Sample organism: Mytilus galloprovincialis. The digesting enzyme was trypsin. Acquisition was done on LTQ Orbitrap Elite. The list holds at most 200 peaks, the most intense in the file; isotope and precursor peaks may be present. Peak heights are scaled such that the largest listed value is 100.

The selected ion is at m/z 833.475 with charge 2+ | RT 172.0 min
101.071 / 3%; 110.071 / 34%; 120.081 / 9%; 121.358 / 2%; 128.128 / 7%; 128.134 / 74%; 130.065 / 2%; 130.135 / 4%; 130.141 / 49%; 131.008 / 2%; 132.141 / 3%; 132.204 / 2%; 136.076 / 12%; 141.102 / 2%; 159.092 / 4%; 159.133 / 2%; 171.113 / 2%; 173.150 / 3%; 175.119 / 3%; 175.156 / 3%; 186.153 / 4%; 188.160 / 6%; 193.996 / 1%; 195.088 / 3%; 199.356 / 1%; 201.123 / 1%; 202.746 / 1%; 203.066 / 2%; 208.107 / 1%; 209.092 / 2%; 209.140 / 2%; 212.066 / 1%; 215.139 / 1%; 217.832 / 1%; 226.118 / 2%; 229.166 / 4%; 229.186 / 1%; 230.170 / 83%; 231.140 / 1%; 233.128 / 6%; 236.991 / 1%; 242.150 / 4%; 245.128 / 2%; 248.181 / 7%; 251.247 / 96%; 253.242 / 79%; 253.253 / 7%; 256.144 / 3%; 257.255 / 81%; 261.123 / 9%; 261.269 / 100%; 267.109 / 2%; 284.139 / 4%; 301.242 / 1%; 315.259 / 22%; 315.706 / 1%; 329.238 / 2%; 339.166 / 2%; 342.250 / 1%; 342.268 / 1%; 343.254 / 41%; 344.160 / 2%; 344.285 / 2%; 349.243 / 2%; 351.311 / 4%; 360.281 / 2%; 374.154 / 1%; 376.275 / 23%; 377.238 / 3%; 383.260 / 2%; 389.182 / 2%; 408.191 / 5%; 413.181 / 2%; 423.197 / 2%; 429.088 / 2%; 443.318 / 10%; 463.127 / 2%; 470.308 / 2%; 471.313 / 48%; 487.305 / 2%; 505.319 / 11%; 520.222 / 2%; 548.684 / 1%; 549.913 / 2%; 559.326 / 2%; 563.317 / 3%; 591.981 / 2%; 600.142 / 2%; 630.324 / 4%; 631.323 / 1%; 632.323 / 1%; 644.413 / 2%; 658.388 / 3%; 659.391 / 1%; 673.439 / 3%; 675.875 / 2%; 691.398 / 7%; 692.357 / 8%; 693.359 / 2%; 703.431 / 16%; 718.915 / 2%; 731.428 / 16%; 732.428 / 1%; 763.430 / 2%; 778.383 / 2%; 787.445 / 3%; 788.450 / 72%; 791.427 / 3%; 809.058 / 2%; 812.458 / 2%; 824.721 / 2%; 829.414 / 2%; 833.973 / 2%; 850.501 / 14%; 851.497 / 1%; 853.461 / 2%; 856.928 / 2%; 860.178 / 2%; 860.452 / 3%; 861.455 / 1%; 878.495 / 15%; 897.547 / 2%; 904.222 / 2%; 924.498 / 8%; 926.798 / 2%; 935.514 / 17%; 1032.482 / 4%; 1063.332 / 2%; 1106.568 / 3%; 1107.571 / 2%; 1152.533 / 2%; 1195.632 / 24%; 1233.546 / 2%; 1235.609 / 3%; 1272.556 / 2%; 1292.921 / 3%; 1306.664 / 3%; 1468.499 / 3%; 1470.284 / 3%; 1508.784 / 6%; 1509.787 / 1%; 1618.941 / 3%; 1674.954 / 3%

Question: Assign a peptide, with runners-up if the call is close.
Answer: [+229.1629]-LQPYFPWEK[+229.1629] (99%)

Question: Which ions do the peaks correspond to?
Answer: 230.17 (whole tag), 128.13 (reporter ion), 788.45 (y4), 130.14 (reporter ion), 471.31 (b2), 343.25 (b1), 1195.63 (y7), 376.28 (y1), 315.26 (a1), 935.51 (y5), 731.43 (b4), 703.43 (a4), 878.50 (b5), 850.50 (a5), 136.08 (immonium Y), 505.32 (y2), 443.32 (a2), 120.08 (immonium F), 691.40 (y3), 128.13 (reporter ion), 408.19 (int. PYF), 159.09 (immonium W), 130.14 (reporter ion), 1306.66 (y8-NH3), 101.07 (immonium Q), 413.18 (int. PWE), 389.18 (int. QPY), 487.31 (y2-H2O), 732.43 (b4 M+1), 851.50 (a5 M+1)

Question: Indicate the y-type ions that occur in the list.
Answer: y1, y2, y3, y4, y5 and y7.

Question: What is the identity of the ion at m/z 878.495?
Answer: Assignment for m/z 878.495: b5, i.e. the first 5 residues (LQPYF), charge 1+.